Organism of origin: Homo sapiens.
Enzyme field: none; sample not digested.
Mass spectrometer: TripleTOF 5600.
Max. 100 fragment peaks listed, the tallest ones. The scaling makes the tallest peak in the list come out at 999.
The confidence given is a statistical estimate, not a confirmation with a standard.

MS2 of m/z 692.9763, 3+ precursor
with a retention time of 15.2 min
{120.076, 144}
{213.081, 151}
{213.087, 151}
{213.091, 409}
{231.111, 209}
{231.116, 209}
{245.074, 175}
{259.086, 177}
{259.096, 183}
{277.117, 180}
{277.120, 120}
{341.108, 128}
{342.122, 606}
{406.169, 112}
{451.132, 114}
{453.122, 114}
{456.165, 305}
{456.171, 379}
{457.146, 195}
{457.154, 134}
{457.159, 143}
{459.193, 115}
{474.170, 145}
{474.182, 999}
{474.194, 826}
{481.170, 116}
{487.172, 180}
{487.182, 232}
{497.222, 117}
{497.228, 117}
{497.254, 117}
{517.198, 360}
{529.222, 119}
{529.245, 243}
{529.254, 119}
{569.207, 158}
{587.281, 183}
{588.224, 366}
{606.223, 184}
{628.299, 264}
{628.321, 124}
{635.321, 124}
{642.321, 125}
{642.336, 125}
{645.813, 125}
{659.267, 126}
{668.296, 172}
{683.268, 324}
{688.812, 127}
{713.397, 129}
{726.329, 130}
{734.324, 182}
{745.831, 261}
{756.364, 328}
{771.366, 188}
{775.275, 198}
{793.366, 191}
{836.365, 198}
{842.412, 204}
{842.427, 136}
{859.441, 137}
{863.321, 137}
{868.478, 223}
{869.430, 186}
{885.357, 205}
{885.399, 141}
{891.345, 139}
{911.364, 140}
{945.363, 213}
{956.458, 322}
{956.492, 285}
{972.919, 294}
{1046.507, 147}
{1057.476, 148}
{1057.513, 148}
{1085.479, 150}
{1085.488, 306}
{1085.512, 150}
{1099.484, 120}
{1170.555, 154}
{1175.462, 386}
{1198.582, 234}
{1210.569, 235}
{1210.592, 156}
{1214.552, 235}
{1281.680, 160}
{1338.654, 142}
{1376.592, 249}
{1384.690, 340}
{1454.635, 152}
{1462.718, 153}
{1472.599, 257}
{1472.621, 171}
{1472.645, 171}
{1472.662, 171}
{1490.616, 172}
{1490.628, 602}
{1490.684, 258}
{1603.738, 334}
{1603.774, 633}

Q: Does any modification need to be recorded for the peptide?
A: No modifications to list.

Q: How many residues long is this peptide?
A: The peptide has 17 residues.

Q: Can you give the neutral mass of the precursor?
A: The expression (m/z − 1.00728) × 3 evaluates to 2075.907 Da.

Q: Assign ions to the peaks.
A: 474.182 y4, 587.281 y5 +L, 1214.552 y10, 836.365 y14++, 277.117 b2 +EF, 406.169 b3 +E, 606.223 b5 +EA, 863.321 b7 +EQ, 1376.592 b11, 688.812 b11++, 1490.628 b12 +N, 745.831 b12++, 1603.738 b13 +L, 972.919 b16++ +PDE, 245.074 y2-NH3, 456.171 y4-H2O, 457.159 y4-NH3, 1454.635 y12-NH3, 517.198 b4-H2O, 588.224 b5-H2O, 945.363 b8-NH3, 1472.621 b12-H2O, 793.366 b13-H2O++, 842.412 b14-NH3++

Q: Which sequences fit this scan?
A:
* EFEEAEQVREENLPDEN (firm)

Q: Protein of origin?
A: Golgi integral membrane protein 4 (GOLIM4, O00461), residues 561 to 577.

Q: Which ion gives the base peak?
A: The m/z 474.182 peak is y4, meaning the last 4 residues (PDEN), charge 1+.